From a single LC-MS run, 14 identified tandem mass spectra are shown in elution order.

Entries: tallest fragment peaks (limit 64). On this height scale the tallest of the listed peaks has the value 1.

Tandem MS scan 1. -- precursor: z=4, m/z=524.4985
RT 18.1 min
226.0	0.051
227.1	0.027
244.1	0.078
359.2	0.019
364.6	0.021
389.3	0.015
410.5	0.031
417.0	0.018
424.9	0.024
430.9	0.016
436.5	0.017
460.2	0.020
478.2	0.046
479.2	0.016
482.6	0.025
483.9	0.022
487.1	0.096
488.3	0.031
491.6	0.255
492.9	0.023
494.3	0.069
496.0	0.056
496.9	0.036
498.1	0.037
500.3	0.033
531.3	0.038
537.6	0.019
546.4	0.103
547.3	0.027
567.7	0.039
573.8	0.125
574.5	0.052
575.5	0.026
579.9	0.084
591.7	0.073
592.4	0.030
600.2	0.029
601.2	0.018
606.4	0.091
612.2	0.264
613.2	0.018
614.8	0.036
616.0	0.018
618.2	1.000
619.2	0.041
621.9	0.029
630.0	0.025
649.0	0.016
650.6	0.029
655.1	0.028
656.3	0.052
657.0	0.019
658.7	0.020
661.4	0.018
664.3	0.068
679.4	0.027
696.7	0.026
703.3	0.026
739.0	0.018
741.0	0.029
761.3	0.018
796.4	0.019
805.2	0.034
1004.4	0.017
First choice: DQDQQHDHPYGAPKPHPK
Chance of being right: 0.99
Error: -0.9 ppm | Explained intensity: 59% | Backbone bonds with an ion: 8 of 17 | Protein: Huntingtin-associated protein 1 (Hap1, O35668) | Residues whose order the peaks leave open: D1-D3, H6-D7, P9-A12, P15-K18
Peak annotations:
m/z 618.2: y16+++ or b16+++
m/z 612.2: y16-H2O+++ or b16-H2O+++
m/z 491.6: b13-H2O+++ or b13-NH3+++
m/z 573.8: y15-H2O+++
m/z 546.4: y10++
m/z 487.1: b4
m/z 606.4: y5
m/z 579.9: y15+++
m/z 478.2: y4
m/z 614.8: y11++
m/z 741.0: y13++
m/z 703.3: y6
m/z 460.2: y4-H2O
m/z 479.2: y4 iso1

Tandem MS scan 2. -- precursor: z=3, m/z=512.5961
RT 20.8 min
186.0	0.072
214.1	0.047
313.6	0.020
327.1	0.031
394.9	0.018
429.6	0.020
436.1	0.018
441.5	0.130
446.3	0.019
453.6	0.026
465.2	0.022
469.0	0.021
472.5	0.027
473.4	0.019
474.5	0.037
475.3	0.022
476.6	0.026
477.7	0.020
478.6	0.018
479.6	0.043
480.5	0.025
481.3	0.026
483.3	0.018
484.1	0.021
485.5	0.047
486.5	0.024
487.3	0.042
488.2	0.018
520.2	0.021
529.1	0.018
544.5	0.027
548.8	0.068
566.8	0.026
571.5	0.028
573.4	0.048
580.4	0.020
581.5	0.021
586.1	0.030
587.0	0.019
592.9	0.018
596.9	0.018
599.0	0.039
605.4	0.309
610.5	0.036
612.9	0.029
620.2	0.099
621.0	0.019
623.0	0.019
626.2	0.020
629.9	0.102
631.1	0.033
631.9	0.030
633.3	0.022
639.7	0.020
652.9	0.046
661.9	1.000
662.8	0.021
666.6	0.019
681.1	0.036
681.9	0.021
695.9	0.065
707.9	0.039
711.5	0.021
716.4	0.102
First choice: NVILM(+15.99)AHDGKEHR
Chance of being right: 0.99
Error: -0.6 ppm | Explained intensity: 45% | Backbone bonds with an ion: 2 of 12 | Residues whose order the peaks leave open: N1-V2, L4-R13
Peak annotations:
m/z 661.9: y11++
m/z 605.4: y10++
m/z 441.5: y11+++ or y3
m/z 214.1: b2
m/z 327.1: b3

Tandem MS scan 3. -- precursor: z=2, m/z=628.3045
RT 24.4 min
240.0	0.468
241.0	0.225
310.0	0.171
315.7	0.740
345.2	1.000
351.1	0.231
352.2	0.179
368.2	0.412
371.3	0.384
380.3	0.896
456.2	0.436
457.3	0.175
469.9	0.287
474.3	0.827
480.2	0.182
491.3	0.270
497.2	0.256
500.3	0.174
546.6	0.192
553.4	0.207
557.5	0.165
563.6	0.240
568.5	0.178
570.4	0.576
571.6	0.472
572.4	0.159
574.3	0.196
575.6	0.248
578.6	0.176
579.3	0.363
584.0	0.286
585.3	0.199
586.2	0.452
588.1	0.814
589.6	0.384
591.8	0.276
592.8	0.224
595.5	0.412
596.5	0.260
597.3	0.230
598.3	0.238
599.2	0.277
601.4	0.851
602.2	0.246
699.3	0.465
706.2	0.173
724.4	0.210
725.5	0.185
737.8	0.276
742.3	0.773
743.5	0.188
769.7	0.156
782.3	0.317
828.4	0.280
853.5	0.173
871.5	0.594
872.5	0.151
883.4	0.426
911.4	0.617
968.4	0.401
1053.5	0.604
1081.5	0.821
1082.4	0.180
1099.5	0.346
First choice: (-17.03)-QQQEEREGLR
Chance of being right: 0.99
Error: -0.7 ppm | Explained intensity: 35% | Backbone bonds with an ion: 8 of 9 | Residues whose order the peaks leave open: Q1-Q2
Peak annotations:
m/z 345.2: y3
m/z 380.3: y6++
m/z 474.3: y4
m/z 1081.5: b9
m/z 315.7: y5++
m/z 911.4: b7
m/z 240.0: b2
m/z 456.2: b7++ or y4-H2O
m/z 368.2: b3
m/z 968.4: b8
m/z 782.3: b6
m/z 497.2: b4
m/z 598.3: a5
m/z 351.1: b3-NH3
m/z 480.2: b4-NH3
m/z 1082.4: b9 iso1

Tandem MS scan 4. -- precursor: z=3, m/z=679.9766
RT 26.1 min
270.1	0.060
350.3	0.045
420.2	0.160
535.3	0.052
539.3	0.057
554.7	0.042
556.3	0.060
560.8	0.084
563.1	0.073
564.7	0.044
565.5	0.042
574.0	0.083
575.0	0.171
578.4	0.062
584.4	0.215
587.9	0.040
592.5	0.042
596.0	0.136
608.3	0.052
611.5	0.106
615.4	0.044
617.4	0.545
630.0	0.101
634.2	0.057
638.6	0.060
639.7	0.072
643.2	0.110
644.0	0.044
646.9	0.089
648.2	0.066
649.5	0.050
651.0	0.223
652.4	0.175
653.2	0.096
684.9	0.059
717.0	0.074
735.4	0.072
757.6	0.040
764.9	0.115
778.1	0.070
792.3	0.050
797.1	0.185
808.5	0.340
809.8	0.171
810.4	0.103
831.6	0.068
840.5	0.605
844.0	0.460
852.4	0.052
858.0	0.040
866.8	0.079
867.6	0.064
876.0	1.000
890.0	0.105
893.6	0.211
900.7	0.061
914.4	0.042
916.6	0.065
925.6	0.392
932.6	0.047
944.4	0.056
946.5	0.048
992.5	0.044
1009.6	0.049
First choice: STVASC(+57.02)M(+15.99)HRQETVDC(+57.02)LK
Chance of being right: 0.99
Error: +0.1 ppm | Explained intensity: 50% | Backbone bonds with an ion: 12 of 16 | Residues whose order the peaks leave open: S1-T2, M7-H8, Q10-E11, T12-V13
Peak annotations:
m/z 876.0: y14++
m/z 840.5: y13++
m/z 617.4: y15+++
m/z 925.6: y15++
m/z 584.4: y14+++
m/z 797.1: y12++
m/z 652.4: b11++
m/z 575.0: y9++
m/z 420.2: y3
m/z 643.2: y10++ or b11-H2O++
m/z 890.0: b15++
m/z 560.8: y13+++
m/z 717.0: y11++
m/z 735.4: y6
m/z 270.1: b3-H2O
m/z 535.3: y4
m/z 946.5: b16++
m/z 992.5: y8

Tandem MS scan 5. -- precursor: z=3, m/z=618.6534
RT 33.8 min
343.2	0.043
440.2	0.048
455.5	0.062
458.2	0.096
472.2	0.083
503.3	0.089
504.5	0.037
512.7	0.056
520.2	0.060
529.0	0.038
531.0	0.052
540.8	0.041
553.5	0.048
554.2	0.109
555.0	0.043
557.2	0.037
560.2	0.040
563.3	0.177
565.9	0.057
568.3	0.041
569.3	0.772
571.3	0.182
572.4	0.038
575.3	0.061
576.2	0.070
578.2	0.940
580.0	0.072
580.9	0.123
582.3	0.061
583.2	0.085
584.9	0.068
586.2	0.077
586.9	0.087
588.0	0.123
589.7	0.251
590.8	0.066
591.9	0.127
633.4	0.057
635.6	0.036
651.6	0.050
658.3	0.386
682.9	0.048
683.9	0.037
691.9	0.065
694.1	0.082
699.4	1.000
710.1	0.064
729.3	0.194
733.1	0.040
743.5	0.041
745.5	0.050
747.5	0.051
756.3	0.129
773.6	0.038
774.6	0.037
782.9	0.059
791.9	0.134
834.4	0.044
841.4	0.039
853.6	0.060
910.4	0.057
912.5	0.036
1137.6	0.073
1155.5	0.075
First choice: RTLSLQPGGGGTAGEEAPR
Chance of being right: 0.99
Error: -0.4 ppm | Explained intensity: 66% | Backbone bonds with an ion: 10 of 18 | Protein: Adhesion G protein-coupled receptor B2 (Adgrb2, Q8CGM1) | Residues whose order the peaks leave open: R1-S4, P7-G8, G10-T12, G14-E15, P18-R19
Peak annotations:
m/z 699.4: b6
m/z 578.2: y13++
m/z 569.3: y13-H2O++
m/z 658.3: y6
m/z 589.7: b13-H2O++
m/z 729.3: y7
m/z 571.3: b5
m/z 563.3: b12++
m/z 791.9: b17++
m/z 756.3: b16++
m/z 554.2: b12-H2O++ or b5-NH3
m/z 458.2: b4
m/z 583.2: y5-H2O
m/z 472.2: y4
m/z 1155.5: y13
m/z 691.9: b15++
m/z 853.6: b8
m/z 910.4: b9
m/z 440.2: b4-H2O
m/z 572.4: b5 iso1

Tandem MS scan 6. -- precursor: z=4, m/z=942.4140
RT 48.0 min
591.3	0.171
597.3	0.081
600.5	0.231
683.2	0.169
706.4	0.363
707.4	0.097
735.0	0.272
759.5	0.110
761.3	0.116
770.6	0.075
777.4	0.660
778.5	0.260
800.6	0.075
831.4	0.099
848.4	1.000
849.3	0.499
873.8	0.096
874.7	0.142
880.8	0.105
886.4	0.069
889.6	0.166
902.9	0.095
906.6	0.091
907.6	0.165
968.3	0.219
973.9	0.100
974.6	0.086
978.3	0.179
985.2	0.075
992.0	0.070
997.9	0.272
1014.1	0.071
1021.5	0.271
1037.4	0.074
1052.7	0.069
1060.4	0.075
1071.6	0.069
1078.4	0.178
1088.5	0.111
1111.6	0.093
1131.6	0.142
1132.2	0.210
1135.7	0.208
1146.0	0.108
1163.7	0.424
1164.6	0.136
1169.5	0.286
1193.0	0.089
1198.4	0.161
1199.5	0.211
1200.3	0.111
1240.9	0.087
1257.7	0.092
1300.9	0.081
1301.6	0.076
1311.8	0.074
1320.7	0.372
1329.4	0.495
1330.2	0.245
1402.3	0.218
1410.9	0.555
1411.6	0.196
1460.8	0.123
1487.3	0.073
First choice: LSDPAVC(+57.02)GDRQPGDPSNTSAEDGADSGYVAADDTLSR
Chance of being right: 0.90
Error: -0.7 ppm | Explained intensity: 49% | Backbone bonds with an ion: 12 of 36 | Protein: Syntaphilin (Snph, Q80U23) | Residues whose order the peaks leave open: L1-R10, P12-D14, P15-S19, A20-D22, A24-G27, D33-R37
Peak annotations:
m/z 848.4: y8
m/z 777.4: y7
m/z 1410.9: b28++
m/z 849.3: y8 iso1
m/z 1329.4: b27++
m/z 1163.7: b23++
m/z 706.4: y6
m/z 735.0: b14++
m/z 778.5: y7 iso1
m/z 600.5: b11++
m/z 1199.5: b11 or b24++
m/z 1135.7: b22++
m/z 978.3: b19++
m/z 591.3: y5
m/z 831.4: y8-NH3
m/z 707.4: y6 iso1
m/z 992.0: y20-H2O++
m/z 1071.6: b10

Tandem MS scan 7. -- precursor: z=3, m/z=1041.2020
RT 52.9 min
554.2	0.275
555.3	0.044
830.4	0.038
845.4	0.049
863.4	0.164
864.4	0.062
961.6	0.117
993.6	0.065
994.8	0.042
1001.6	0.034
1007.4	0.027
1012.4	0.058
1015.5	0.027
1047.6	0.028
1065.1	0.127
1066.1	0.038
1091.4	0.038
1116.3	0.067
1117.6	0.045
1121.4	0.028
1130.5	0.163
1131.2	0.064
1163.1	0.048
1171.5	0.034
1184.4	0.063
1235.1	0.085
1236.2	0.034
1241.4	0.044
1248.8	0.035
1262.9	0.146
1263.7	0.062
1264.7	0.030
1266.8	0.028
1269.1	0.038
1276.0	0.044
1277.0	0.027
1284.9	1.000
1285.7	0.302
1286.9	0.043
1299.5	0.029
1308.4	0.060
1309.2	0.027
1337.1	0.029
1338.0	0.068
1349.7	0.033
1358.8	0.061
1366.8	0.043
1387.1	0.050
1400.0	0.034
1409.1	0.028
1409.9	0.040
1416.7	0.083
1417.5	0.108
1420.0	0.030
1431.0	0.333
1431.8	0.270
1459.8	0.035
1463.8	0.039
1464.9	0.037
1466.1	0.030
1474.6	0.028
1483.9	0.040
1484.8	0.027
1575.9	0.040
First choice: STTVTFTVRPGTSQPITLQSRPPDYESR
Chance of being right: 0.90
Error: +0.1 ppm | Explained intensity: 48% | Backbone bonds with an ion: 7 of 27 | Residues whose order the peaks leave open: S1-T3, V4-R9, P10-T12, S13-Q14, P15-R21, P22-D24, Y25-E26, S27-R28
Peak annotations:
m/z 1284.9: b24++
m/z 1431.0: b26++
m/z 554.2: y4
m/z 863.4: y7
m/z 1130.5: b21++
m/z 1065.1: y19++
m/z 1416.7: y25++
m/z 993.6: b9
m/z 864.4: y7 iso1
m/z 845.4: y7-H2O
m/z 555.3: y4 iso1
m/z 994.8: b9 iso1
m/z 1463.8: b14
m/z 1464.9: b14 iso1
m/z 1248.8: b12

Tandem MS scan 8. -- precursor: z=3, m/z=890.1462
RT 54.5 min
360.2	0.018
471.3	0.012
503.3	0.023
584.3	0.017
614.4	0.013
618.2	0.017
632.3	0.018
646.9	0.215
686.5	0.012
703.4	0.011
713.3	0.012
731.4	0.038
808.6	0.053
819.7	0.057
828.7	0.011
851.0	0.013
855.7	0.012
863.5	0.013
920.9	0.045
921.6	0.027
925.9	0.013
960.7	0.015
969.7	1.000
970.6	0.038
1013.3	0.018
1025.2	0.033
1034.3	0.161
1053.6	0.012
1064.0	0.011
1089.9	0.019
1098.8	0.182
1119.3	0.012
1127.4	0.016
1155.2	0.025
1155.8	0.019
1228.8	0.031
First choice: LVFIEEPPGAGGAAPSAVPTRPPGPQR
Chance of being right: 0.90
Error: +1.3 ppm | Explained intensity: 73% | Backbone bonds with an ion: 8 of 26 | Protein: Metal transporter CNNM1 (Cnnm1, Q0GA42) | Residues whose order the peaks leave open: L1-V2, P8-A10, G11-V18, P19-R27
Peak annotations:
m/z 969.7: y21++
m/z 1098.8: y23++
m/z 1034.3: y22++
m/z 819.7: y25+++
m/z 808.6: y17++
m/z 920.9: y20++
m/z 731.4: b6
m/z 1025.2: y22-H2O++
m/z 1228.8: y25++
m/z 1155.2: y24++
m/z 503.3: y9++

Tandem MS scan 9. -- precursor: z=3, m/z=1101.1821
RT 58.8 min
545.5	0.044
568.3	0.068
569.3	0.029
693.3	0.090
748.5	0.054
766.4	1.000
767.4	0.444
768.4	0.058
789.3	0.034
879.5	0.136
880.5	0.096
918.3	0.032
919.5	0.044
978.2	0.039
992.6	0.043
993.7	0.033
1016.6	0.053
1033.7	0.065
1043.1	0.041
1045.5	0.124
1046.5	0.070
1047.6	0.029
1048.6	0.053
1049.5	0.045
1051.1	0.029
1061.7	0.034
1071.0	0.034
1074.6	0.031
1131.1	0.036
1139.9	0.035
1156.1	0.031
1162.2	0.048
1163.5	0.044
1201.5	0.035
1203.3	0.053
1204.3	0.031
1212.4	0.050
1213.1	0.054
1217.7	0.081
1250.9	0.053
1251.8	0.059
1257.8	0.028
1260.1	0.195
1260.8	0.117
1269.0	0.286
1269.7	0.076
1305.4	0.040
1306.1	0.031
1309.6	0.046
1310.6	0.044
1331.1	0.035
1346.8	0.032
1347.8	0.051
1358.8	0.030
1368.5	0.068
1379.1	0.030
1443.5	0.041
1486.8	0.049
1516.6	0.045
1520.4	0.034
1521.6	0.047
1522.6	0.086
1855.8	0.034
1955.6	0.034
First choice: MQASKFPEEGGFGDEDETEQPLLPTPGAAPR
Chance of being right: 0.90
Error: -0.0 ppm | Explained intensity: 55% | Backbone bonds with an ion: 11 of 30 | Protein: SH3 and multiple ankyrin repeat domains protein 2 (Shank2, Q80Z38) | Residues whose order the peaks leave open: M1-F6, P7-E8, G10-F12, G13-T18, P24-T25, P26-R31
Peak annotations:
m/z 766.4: y8
m/z 767.4: y8 iso1
m/z 1269.0: b23++
m/z 879.5: y9
m/z 880.5: y9 iso1
m/z 693.3: b6
m/z 1217.7: y12
m/z 568.3: y6
m/z 748.5: y8-H2O
m/z 1048.6: b9
m/z 1309.6: b12
m/z 1049.5: b9 iso1
m/z 1310.6: b12 iso1
m/z 545.5: y11++
m/z 919.5: b8
m/z 992.6: y10
m/z 1043.1: b19++
m/z 993.7: y10 iso1
m/z 1346.8: y13
m/z 569.3: y6 iso1

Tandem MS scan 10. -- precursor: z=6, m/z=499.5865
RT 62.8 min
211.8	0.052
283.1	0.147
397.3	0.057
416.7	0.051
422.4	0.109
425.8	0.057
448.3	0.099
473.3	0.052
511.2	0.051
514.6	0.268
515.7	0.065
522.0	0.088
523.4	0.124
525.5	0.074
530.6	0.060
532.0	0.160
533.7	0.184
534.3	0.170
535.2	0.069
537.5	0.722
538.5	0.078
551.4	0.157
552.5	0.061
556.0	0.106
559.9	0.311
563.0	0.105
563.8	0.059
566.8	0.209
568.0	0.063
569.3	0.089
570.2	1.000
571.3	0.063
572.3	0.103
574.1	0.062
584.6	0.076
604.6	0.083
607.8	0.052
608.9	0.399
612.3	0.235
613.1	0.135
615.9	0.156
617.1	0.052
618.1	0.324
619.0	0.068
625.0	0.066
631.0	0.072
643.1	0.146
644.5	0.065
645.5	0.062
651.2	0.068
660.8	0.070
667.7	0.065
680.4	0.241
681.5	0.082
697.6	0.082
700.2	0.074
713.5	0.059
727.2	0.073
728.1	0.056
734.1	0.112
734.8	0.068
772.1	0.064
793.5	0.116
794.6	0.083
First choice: FYNHPVHFVFHDTKLDAMLEEFKK
Chance of being right: 0.99
Error: +0.4 ppm | Explained intensity: 24% | Backbone bonds with an ion: 10 of 23 | Residues whose order the peaks leave open: F1-H7, H11-D12, T13-L15, D16-M18, F22-K24
Peak annotations:
m/z 618.1: y15+++
m/z 514.6: b12+++
m/z 680.4: y5
m/z 534.3: y4-NH3 or a4
m/z 551.4: y4
m/z 283.1: a2
m/z 793.5: y6
m/z 422.4: y3
m/z 556.0: y9++
m/z 448.3: b7++
m/z 569.3: y14+++
m/z 522.0: b8++
m/z 681.5: y5 iso1
m/z 552.5: y4 iso1

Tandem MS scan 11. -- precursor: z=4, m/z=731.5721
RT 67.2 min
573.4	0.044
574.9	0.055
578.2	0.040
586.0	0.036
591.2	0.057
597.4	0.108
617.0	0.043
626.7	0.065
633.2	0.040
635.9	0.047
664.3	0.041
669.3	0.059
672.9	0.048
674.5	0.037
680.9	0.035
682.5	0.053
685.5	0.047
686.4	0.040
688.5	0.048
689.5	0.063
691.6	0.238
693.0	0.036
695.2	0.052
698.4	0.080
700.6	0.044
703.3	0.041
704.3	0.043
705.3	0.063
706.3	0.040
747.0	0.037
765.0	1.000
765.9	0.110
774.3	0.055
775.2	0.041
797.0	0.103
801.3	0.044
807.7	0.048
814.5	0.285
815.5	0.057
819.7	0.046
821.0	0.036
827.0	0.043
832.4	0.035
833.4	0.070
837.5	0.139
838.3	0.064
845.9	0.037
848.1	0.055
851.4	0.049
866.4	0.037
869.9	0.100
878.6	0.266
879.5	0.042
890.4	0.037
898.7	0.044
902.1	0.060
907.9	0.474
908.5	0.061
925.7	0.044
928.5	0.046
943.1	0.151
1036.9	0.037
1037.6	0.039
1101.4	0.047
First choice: TTPQYMEGMEQVFEQC(+57.02)QQFEEKR
Chance of being right: 0.99
Error: -1.0 ppm | Explained intensity: 47% | Backbone bonds with an ion: 7 of 22 | Residues whose order the peaks leave open: P3-Y5, M6-E7, G8-M9, F13-R23
Peak annotations:
m/z 765.0: y11++
m/z 907.9: y21+++
m/z 814.5: y12++
m/z 878.6: y13++
m/z 691.6: y10++ or y16+++
m/z 943.1: y14++
m/z 698.4: b12++
m/z 591.2: b5
m/z 851.4: b7

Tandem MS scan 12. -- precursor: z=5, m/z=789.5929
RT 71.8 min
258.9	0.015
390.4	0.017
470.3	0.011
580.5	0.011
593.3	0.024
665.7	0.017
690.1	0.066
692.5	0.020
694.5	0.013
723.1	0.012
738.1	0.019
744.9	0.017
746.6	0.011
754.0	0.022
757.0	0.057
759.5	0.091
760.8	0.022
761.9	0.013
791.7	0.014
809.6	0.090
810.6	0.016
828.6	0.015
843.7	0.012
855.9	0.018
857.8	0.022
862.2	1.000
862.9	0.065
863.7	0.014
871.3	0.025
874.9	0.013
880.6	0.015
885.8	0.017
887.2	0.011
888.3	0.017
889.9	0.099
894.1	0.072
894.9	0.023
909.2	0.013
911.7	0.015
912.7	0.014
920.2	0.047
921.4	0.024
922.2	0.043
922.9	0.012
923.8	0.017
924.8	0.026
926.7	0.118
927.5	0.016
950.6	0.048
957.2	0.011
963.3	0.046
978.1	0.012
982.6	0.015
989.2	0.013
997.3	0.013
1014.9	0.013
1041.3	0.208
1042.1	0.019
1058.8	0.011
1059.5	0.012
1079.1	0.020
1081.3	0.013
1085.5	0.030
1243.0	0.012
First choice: ELEEPLIPHEFYEQC(+57.02)IAHYESPEAAVAVVHALPR
Chance of being right: 0.90
Error: +0.8 ppm | Explained intensity: 36% | Backbone bonds with an ion: 3 of 33 | Residues whose order the peaks leave open: E1-V26, A27-V28, H30-R34
Peak annotations:
m/z 862.2: y8
m/z 593.3: y5
m/z 692.5: y6

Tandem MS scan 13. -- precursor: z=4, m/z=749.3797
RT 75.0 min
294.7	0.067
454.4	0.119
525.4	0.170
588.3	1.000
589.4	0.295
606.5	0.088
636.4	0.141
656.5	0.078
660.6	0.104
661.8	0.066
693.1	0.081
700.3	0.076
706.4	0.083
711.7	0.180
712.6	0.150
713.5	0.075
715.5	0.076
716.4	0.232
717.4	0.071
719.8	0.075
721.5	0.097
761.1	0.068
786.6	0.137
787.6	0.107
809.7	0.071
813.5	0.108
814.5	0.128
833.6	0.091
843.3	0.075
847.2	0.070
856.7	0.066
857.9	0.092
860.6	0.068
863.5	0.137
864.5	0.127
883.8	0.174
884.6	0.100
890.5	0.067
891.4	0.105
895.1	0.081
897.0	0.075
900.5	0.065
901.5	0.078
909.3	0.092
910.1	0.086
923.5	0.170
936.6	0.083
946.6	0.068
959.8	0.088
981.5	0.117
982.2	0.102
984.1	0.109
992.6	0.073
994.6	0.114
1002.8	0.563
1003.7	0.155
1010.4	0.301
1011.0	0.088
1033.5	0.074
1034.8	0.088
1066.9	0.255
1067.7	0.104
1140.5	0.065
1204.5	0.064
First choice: QQVLC(+57.02)ALSESLQDVLNYGLFQPATSGR
Chance of being right: 0.90
Error: -0.7 ppm | Explained intensity: 38% | Backbone bonds with an ion: 10 of 26 | Residues whose order the peaks leave open: Q1-A6, E9-L11, Q12-V14, L15-Y17, P22-R27
Peak annotations:
m/z 588.3: y6
m/z 1010.4: b18++
m/z 589.4: y6 iso1
m/z 1066.9: b19++
m/z 716.4: y7
m/z 883.8: y16++
m/z 786.6: b14++
m/z 863.5: y8
m/z 981.5: b17++
m/z 813.5: b7
m/z 700.3: b6
m/z 1033.5: y10
m/z 717.4: y7 iso1
m/z 294.7: y6++
m/z 900.5: b8

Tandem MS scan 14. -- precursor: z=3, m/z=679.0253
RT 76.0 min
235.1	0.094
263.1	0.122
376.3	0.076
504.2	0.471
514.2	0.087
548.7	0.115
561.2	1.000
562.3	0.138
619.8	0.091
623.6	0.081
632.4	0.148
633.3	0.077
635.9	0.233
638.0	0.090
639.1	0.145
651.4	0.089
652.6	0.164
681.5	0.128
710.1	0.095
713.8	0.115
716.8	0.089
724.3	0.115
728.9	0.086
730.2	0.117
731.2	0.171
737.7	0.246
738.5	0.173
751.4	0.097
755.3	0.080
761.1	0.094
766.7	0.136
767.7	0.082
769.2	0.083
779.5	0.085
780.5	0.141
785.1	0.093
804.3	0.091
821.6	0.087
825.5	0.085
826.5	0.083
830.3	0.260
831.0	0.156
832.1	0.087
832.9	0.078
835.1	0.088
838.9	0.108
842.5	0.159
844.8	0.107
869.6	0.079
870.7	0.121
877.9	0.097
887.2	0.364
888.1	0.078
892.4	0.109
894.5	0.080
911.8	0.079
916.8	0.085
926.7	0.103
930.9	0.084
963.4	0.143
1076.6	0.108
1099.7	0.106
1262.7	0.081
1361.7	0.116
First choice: DFLGQAFLALGEVIGGQGSR
Chance of being right: 0.99
Error: +0.3 ppm | Explained intensity: 40% | Backbone bonds with an ion: 9 of 19 | Residues whose order the peaks leave open: D1-F2, G4-L8, G11-E12, I14-G15, G16-S19
Peak annotations:
m/z 561.2: y6 or b5
m/z 504.2: y5
m/z 887.2: y18++
m/z 830.3: y17++
m/z 737.7: y15++ or b14++
m/z 963.4: b9
m/z 681.5: b13++
m/z 263.1: b2
m/z 1361.7: b13
m/z 892.4: b8
m/z 1076.6: b10
m/z 235.1: a2
m/z 728.9: b14-H2O++ or y15-H2O++
m/z 930.9: b19++
m/z 1262.7: b12
m/z 376.3: b3

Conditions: Species listed for the study: Mus musculus and Rattus norvegicus. The sample: material: brain membrane fraction; genotype: NRX3 knockout; treatment: affinity purification with anti-NRX3; method: Orbitrap Elite, CID top10. Enzymatic digestion was performed using trypsin. Acquired with CID fragmentation. Fragment masses are of low resolution, good to about 0.5 m/z.